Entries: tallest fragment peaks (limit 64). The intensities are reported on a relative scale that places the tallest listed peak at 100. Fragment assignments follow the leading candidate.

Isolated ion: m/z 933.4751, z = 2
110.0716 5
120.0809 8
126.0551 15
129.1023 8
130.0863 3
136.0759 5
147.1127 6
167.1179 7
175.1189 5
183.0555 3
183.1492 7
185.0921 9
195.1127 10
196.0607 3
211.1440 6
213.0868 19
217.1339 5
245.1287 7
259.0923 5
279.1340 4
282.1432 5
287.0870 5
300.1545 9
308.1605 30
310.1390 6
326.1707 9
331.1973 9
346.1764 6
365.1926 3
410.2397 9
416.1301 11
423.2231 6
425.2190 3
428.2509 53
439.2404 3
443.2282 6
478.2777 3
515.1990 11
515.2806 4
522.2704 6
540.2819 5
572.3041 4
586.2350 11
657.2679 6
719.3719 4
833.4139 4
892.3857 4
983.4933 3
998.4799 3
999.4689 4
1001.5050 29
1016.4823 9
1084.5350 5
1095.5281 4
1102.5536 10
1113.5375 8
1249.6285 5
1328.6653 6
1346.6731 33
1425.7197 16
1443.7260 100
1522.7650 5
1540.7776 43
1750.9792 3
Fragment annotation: 147.1127 -> y1, 331.1973 -> y3, 428.2509 -> y4, 515.2806 -> y5, 572.3041 -> y6, 719.3719 -> y7, 833.4139 -> y8, 1001.5050 -> y10, 1102.5536 -> y11, 1249.6285 -> y12, 1346.6731 -> y13, 1443.7260 -> y14, 1540.7776 -> y15, 213.0868 -> b2, 326.1707 -> b3, 423.2231 -> b4, 129.1023 -> y1-H2O, 130.0863 -> y1-NH3, 410.2397 -> y4-H2O, 983.4933 -> y10-H2O, 1084.5350 -> y11-H2O, 1328.6653 -> y13-H2O, 1425.7197 -> y14-H2O, 1522.7650 -> y15-H2O, 308.1605 -> b3-H2O, 185.0921 -> a2, 167.1179 -> int(PP-CO), 183.1492 -> int(PL-CO), 195.1127 -> int(PP), 211.1440 -> int(PL), 217.1339 -> int(PF-CO), 245.1287 -> int(PF), 282.1432 -> int(SPP), 346.1764 -> int(PFT), 443.2282 -> int(PPFT), 540.2819 -> int(PPPFT), 120.0809 -> immonium F
Matches:
#1 DPLPPPFTPANFGSPPSK [99%]
Modified residues: none; Calculated mass: 1864.9359 Da; Explained intensity: 76%; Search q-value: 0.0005; Measured neutral mass: 1864.936 Da; Order not shown by the fragments: D1-P2, P9-A10, P16-S17

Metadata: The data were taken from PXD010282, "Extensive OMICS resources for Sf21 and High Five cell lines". The study's record names Spodoptera frugiperda and Trichoplusia ni. Conditions of this sample: strain: Sf21; material: cells; extract: tryptic peptides, high pH reversed-phase prefractionated; method: MaxQuant Andromeda peak list, HCD FTMS. The proteins underwent trypsin digestion. Fragment peaks have been charge-reduced to 1+ wherever their charge could be determined.